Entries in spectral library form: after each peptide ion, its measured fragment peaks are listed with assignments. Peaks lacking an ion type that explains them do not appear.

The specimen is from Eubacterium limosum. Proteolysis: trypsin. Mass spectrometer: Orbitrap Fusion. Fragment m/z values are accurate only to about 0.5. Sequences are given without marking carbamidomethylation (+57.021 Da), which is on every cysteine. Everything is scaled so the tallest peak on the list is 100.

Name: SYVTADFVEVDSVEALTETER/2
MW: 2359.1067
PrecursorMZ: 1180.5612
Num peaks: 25
405.45 27 y3
619.27 22 b6-H2O
635.54 60 y5
748.45 17 y6
819.48 53 y7
865.33 17 b8-H2O
930.52 33 y8-H2O
948.47 82 y8
949.57 38 y8 M+1
1012.55 19 b9
1093.49 33 b10-H2O
1111.59 30 b10
1112.62 12 b10 M+1
1134.58 60 y10
1226.76 15 b11
1249.65 100 y11
1250.53 81 y11 M+1
1348.75 36 y12
1477.88 63 y13
1478.75 51 y13 M+1
1541.75 27 b14
1576.78 37 y14
1577.83 21 y14 M+1
1725.86 13 b16
1838.97 34 y16
Probability correct: 99%